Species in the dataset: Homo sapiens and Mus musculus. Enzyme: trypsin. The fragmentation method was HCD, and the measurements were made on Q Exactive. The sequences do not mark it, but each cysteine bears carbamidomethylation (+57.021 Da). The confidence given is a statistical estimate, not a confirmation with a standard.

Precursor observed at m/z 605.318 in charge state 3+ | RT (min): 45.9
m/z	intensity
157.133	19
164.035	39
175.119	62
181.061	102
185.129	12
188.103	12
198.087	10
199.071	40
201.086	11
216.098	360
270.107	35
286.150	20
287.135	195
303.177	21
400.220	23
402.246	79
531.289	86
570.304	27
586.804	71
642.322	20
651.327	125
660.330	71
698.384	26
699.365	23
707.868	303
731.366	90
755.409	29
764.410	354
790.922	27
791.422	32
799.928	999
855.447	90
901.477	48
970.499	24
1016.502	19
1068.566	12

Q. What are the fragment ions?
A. 799.928 is y14(2+), 216.098 is b2, 764.410 is y13(2+), 707.868 is y12(2+), 287.135 is b3, 651.327 is y11(2+), 731.366 is y6, 855.447 is y15-17(2+), 531.289 is y4, 402.246 is y3, 660.330 is y5, 586.804 is y10(2+), 175.119 is y1, 901.477 is y8, 199.071 is b2-17, 270.107 is b3-17, 791.422 is y14-17(2+), 755.409 is y13-18(2+), 790.922 is y14-18(2+), 970.499 is b9, 400.220 is b4, 303.177 is y2, 286.150 is y2-17, 1016.502 is y9, 157.133 is int AL-28, 188.103 is a2, 185.129 is int AL, 201.086 is int AE, 198.087 is b2-18

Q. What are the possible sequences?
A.
1. SQALLERDGLAEEVQR 99%

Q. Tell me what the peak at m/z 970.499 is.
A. The m/z 970.499 peak is b9, meaning the first 9 residues (SQALLERDG), charge 1+.